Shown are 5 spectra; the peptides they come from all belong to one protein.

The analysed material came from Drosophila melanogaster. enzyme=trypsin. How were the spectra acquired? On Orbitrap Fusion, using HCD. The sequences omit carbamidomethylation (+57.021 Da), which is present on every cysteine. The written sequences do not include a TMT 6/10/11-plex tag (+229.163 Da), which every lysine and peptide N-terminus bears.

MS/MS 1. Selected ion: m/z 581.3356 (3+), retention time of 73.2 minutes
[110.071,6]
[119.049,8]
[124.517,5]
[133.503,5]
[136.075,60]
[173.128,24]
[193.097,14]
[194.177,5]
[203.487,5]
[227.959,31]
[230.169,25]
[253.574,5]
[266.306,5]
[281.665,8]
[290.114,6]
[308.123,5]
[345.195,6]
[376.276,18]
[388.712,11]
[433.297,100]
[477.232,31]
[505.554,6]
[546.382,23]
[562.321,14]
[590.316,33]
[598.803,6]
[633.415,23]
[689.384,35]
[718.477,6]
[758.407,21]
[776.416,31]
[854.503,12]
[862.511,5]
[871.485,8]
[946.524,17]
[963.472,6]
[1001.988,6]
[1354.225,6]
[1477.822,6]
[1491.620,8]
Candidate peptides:
* SCLVSLGYSIGK - 99%
Fragment matches:
  136.075 imm Y
  230.169 tag ion
  290.114 internal GYS-H2O
  308.123 internal GYS
  376.276 y1
  433.297 y2
  477.232 b2
  546.382 y3
  562.321 a3
  590.316 b3
  633.415 y4
  689.384 b4
  758.407 b5-H2O
  776.416 b5
  871.485 b6-H2O
  946.524 b7

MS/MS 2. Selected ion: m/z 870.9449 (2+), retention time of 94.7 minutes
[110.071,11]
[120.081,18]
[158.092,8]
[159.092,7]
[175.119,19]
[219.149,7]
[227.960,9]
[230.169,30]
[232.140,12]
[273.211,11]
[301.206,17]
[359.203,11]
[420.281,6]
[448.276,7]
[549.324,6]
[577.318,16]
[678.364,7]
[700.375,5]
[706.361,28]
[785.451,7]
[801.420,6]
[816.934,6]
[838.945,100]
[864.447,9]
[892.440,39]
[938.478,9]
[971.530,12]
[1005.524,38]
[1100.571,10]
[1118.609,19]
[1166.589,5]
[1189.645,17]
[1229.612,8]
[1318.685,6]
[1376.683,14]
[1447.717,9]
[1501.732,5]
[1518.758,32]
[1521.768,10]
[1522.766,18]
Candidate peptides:
* AFEEWLLAETM(+15.99)R - 99%
Fragment matches:
  120.081 imm F
  158.092 y1-NH3
  159.092 imm W
  175.119 y1
  230.169 tag ion
  273.211 a1
  301.206 b1
  359.203 y3-CH4SO
  420.281 a2
  448.276 b2
  549.324 a3
  577.318 b3
  678.364 a4
  706.361 b4
  785.451 y7-CH4SO
  838.945 prec-CH4SO++
  864.447 a5
  892.440 b5
  971.530 y8-CH4SO
  1005.524 b6
  1100.571 y9-CH4SO
  1118.609 b7
  1189.645 b8
  1229.612 y10-CH4SO
  1318.685 b9
  1376.683 y11-CH4SO

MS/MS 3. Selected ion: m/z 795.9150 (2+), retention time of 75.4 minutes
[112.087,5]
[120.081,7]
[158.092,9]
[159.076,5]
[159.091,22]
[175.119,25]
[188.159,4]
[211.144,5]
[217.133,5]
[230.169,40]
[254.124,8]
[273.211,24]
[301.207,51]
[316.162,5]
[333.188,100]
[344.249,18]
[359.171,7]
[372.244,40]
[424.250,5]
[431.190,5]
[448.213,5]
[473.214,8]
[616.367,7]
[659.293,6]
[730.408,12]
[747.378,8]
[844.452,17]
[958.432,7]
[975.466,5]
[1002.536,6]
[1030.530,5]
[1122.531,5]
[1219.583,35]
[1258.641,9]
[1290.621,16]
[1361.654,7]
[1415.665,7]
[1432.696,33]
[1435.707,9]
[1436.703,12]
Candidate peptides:
* AAPFNNWLDGTR - 99%
Fragment matches:
  112.087 imm R-NH3
  120.081 imm F
  158.092 y1-NH3
  159.076 internal GT
  159.091 imm W
  175.119 y1
  230.169 tag ion
  273.211 a1
  301.207 b1
  316.162 y3-NH3
  333.188 y3
  344.249 a2
  359.171 internal PFN
  372.244 b2
  431.190 y4-NH3
  448.213 y4
  473.214 internal PFNN
  616.367 b4
  659.293 internal PFNNW
  730.408 b5
  747.378 y6
  844.452 b6
  958.432 y8-NH3
  975.466 y8
  1002.536 a7
  1030.530 b7
  1122.531 y9
  1219.583 y10
  1258.641 b9
  1290.621 y11

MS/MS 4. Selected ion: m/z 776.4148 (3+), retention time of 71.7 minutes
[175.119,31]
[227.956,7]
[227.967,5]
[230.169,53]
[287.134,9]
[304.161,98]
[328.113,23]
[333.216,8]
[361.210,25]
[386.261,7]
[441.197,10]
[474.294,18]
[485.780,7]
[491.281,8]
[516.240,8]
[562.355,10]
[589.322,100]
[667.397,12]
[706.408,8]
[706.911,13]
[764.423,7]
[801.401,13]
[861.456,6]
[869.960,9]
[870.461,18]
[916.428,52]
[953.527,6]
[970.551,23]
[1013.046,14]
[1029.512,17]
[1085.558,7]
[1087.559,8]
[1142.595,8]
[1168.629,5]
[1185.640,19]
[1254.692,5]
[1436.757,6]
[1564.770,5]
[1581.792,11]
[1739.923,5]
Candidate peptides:
* MLDPDDLINTPKPDER - 99%
Fragment matches:
  175.119 y1
  230.169 tag ion
  287.134 y2-NH3
  304.161 y2
  328.113 internal DPD
  333.216 a1
  361.210 b1
  441.197 internal LDPD
  474.294 b2
  485.780 y6++
  516.240 y4
  589.322 b3
  667.397 internal PKPD
  706.408 y10++
  706.911 y10++ isotope
  801.401 b5
  869.960 y13++
  916.428 b6
  953.527 y6-NH3
  970.551 y6
  1029.512 b7
  1142.595 b8
  1185.640 y8

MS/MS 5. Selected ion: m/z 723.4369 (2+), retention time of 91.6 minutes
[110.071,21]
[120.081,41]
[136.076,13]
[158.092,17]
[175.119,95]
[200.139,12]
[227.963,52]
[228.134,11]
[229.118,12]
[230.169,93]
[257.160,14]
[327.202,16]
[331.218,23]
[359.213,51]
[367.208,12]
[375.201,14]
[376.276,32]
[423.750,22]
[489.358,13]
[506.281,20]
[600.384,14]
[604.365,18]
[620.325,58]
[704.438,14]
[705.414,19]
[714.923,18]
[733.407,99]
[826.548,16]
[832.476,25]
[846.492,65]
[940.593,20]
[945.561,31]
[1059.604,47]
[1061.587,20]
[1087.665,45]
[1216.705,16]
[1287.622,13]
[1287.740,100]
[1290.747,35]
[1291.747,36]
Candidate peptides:
* EFNLIVNLVR - 99%
Fragment matches:
  120.081 imm F
  158.092 y1-NH3
  175.119 y1
  200.139 internal NL-CO
  228.134 internal NL
  230.169 tag ion
  257.160 y2-NH3
  327.202 internal IVN
  331.218 a1
  359.213 b1
  375.201 internal FNL
  506.281 b2
  600.384 y5
  620.325 b3
  705.414 a4
  714.923 prec-NH3++
  733.407 b4
  826.548 y7
  846.492 b5
  940.593 y8
  945.561 b6
  1059.604 b7
  1087.665 y9

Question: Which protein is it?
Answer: Alpha-actinin, sarcomeric (Actn, P18091).

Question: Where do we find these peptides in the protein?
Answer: MLDPDDLINTPKPDER (224-239), AFEEWLLAETMR (409-420), AAPFNNWLDGTR (550-561), EFNLIVNLVR (596-605), SCLVSLGYSIGK (805-816).

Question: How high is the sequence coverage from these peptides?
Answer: 62 of 924 residues; coverage 7%.